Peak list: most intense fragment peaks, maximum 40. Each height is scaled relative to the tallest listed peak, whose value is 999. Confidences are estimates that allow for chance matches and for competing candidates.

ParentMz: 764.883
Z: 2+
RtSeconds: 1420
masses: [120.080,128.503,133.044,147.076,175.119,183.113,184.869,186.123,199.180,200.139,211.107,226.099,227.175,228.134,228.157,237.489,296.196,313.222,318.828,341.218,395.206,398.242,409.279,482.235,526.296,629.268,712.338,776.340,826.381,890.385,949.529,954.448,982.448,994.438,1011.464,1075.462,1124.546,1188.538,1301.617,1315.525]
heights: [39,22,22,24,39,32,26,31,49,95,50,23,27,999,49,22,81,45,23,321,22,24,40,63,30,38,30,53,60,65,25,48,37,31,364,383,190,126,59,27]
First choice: INIIGQNFM(+15.99)SGYR
Posterior probability: 0.99
Could also be: n/a
Elemental formula: C67H105N19O20S | Calculated monoisotopic mass: 1527.7504 Da | Share of listed intensity explained: 85% | Bond coverage: 9 of 12 | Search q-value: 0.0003 | Observed mass: 1527.751 Da | Stretches of unproven order: I1-N2, G5-Q6, G11-Y12
Labelled peaks:
175.119	y1 +R
395.206	y3 +GY
482.235	y4 +S
629.268	y5 +M(+15.99)
776.340	y6 +F
890.385	y7 +N
1075.462	y9 +GQ
1188.538	y10 +I
1301.617	y11 +I
228.134	b2 +IN
341.218	b3 +I
712.338	y6-CH4SO
826.381	y7-CH4SO
954.448	y8-CH4SO
1011.464	y9-CH4SO
1124.546	y10-CH4SO
211.107	b2-NH3
200.139	a2
313.222	a3
199.180	int II-CO
227.175	int II
398.242	int NIIG
120.080	Imm-F

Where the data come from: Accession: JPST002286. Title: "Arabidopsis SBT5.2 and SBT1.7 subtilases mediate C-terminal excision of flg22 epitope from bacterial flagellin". Sample conditions: organism: Arabidopsis thaliana; strain: Columbia; material: native 2D gel piece of submerged culture medium; genotype: wild type; medium: B5 liquid medium with 1% sucrose; extract: in-gel Lys-C/trypsin digest. Protein digestion was performed with trypsin. MS/MS on Q Exactive, fragmentation by HCD.